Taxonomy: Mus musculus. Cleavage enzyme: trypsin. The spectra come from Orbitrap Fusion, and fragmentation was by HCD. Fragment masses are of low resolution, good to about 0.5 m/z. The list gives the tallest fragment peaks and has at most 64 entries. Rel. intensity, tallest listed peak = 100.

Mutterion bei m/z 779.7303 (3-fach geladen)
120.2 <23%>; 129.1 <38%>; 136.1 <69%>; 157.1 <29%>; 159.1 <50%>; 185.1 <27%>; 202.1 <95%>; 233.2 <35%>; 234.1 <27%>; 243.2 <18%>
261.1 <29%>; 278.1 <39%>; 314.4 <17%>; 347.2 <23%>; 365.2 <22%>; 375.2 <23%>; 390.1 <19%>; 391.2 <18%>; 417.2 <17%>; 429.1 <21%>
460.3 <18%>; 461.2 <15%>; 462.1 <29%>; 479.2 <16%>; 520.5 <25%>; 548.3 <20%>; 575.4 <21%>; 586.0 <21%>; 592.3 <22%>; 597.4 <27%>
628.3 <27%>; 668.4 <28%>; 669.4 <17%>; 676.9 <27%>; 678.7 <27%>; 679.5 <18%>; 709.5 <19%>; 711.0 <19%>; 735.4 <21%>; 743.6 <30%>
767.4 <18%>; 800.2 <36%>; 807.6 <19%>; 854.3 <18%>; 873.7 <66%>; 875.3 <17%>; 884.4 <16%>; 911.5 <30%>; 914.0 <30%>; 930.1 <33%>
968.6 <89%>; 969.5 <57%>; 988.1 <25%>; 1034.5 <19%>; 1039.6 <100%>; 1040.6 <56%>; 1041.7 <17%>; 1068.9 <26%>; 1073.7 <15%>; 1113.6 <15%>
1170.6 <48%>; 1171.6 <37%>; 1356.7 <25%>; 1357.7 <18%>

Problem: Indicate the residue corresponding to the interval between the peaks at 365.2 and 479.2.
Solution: Observed 114.0, residue mass 114.0, matched to asparagine (N).

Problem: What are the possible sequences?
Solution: SNYNLFIEWMAGGSVAHLLSK
Certainty: near certain, 99%

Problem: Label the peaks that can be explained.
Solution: 120.2 imm. F; 129.1 y(1)-H2O; 136.1 imm. Y; 159.1 imm. W; 185.1 b(2)-NH3; 202.1 b(2); 234.1 y(2); 347.2 y(3); 365.2 b(3); 460.3 y(4); 462.1 b(4)-NH3; 479.2 b(4); 520.5 y(11)^2+; 586.0 y(12)^2+; 592.3 b(5); 597.4 y(5); 668.4 y(6); 743.6 y(14)^2+; 767.4 y(7); 800.2 y(15)^2+; 873.7 y(16)^2+; 911.5 y(9); 930.1 y(17)^2+; 968.6 y(10); 969.5 y(10) 13C; 1039.6 y(11); 1040.6 y(11) 13C; 1068.9 y(19)^2+; 1170.6 y(12); 1171.6 y(12) 13C; 1356.7 y(13); 1357.7 y(13) 13C

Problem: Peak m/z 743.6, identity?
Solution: The annotation at m/z 743.6 is y(14)^2+, which stands for the last 14 residues (EWMAGGSVAHLLSK), charge 2+.

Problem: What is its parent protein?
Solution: Mitogen-activated protein kinase kinase kinase 1 (Map3k1, P53349), residues 1298 to 1318.

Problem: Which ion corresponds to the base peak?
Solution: m/z 1039.6 is assigned as y(11), that is, the last 11 residues (AGGSVAHLLSK), charge 1+.

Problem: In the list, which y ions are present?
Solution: y2, y3, y4, y5, y6, y7, y9, y10, y11, y12, y13, y14, y15, y16, y17 and y19.